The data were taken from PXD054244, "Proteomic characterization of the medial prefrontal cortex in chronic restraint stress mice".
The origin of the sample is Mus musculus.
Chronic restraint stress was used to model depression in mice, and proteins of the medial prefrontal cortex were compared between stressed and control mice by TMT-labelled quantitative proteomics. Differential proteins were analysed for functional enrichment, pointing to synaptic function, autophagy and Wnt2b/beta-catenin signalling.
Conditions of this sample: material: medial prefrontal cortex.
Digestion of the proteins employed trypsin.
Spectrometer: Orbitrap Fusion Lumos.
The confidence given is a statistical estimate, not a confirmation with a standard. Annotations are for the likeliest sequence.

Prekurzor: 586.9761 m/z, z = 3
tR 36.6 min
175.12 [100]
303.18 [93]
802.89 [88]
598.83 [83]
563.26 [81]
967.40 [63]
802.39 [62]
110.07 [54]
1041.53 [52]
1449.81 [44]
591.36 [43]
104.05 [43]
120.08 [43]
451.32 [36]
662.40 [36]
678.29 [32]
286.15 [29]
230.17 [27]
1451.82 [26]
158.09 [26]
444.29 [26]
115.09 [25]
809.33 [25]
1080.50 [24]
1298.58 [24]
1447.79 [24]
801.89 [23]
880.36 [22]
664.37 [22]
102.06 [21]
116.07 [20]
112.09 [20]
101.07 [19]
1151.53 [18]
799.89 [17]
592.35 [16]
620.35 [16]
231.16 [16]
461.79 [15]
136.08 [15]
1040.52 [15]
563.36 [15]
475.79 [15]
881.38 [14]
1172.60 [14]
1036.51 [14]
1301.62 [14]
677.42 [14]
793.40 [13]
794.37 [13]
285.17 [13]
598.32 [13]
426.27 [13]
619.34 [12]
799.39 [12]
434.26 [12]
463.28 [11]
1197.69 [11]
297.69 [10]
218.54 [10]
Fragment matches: [(175.12, "y1"), (303.18, "y2"), (598.83, "b8^2"), (563.26, "y4"), (967.40, "y8"), (591.36, "b2-17"), (104.05, "imm(M)"), (120.08, "imm(F)"), (662.40, "b3-17"), (678.29, "y5"), (286.15, "y2-17"), (158.09, "y1-17"), (809.33, "y6"), (1080.50, "y9"), (880.36, "y7"), (102.06, "imm(E)"), (112.09, "imm(R-17)"), (101.07, "imm(Q)"), (1151.53, "y10"), (231.16, "b1^2"), (475.79, "b6^2"), (285.17, "y2-18")]
Ranked matches:
  (tmtpro)-RFALSAMDMEQR (prob. 90%)
Elemental formula: C68[13C]7H124N20[15N]2O22S2
Monoisotopic mass: 1757.8878 Da
Explained intensity: 50%
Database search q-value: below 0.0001
From protein: Glutaminase kidney isoform, mitochondrial (Gls, D3Z7P3)
Residues: 576-587